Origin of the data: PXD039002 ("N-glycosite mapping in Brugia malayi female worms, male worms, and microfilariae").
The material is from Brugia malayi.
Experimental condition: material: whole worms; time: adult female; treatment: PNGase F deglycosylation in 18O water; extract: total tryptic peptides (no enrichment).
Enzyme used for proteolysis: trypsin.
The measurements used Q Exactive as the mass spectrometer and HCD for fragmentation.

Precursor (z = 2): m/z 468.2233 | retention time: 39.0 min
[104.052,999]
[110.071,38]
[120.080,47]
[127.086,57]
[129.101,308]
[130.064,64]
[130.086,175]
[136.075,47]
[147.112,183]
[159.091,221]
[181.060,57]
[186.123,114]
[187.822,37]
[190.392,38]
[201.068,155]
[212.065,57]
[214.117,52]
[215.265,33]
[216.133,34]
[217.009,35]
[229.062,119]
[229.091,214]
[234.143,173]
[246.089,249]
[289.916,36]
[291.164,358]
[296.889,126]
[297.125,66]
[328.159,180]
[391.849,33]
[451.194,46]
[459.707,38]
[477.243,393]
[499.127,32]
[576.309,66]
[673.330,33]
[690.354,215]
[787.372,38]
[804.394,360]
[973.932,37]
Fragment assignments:
147.112,y1
234.143,y2
291.164,y3
477.243,y4
576.309,y5
690.354,y6
804.394,y7
246.089,b2
129.101,y1-18
130.086,y1-17
216.133,y2-18
673.330,y6-17
787.372,y7-17
229.062,b2-17
459.707,precursor-17^2+
186.123,NV-28 internal
214.117,NV internal
229.091,NN internal
328.159,NNV internal
104.052,imm(M)
159.091,imm(W)
ID: MNNVWGSK
Confidence: 0.99
Could also be: n/a
Mods: none
Elemental formula: C40H62N12O12S
Error: -1.1 ppm
Intensity explained: 81%
Bonds covered: 7 of 7
From protein: Galectin (Bma-lec-5, A0A1I9G236)
Position in protein: 106-113
Organism: Brugia malayi